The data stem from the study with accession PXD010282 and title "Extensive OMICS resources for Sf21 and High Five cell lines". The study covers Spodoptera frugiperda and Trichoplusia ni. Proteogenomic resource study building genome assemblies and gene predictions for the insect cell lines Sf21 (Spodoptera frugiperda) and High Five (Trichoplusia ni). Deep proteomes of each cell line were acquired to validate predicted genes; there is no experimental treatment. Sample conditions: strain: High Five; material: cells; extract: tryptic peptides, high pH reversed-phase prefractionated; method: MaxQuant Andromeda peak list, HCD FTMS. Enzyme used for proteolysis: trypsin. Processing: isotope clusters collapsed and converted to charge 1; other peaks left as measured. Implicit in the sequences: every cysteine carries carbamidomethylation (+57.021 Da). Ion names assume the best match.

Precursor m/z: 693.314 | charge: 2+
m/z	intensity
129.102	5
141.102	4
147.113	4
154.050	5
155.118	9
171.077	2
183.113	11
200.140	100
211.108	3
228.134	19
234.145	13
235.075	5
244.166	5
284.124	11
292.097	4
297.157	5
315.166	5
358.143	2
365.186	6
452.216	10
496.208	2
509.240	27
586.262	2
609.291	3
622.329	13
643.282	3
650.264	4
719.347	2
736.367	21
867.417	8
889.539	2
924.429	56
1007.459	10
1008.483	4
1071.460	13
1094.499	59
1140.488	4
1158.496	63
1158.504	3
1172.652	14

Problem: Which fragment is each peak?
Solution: 147.113: y1, 234.145: y2, 365.186: y3, 452.216: y4, 509.240: y5, 622.329: y6, 736.367: y7, 924.429: y9, 1071.460: y10, 1158.496: y11, 228.134: b2, 315.166: b3, 650.264: b6, 129.102: y1-H2O, 719.347: y7-NH3, 1007.459: y10-CH4SO, 1094.499: y11-CH4SO, 1140.488: y11-H2O, 211.108: b2-NH3, 297.157: b3-H2O, 586.262: b6-CH4SO, 200.140: a2, 235.075: int(SM[Oxidation]), 292.097: int(SM[Oxidation]G)

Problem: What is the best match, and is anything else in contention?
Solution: {"NISM[Oxidation]GMNLGSMSK": "confident, 99%"}

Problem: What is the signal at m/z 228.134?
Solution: The ion observed at m/z 228.134 is b2. It represents the first 2 residues (NI), charge 1+.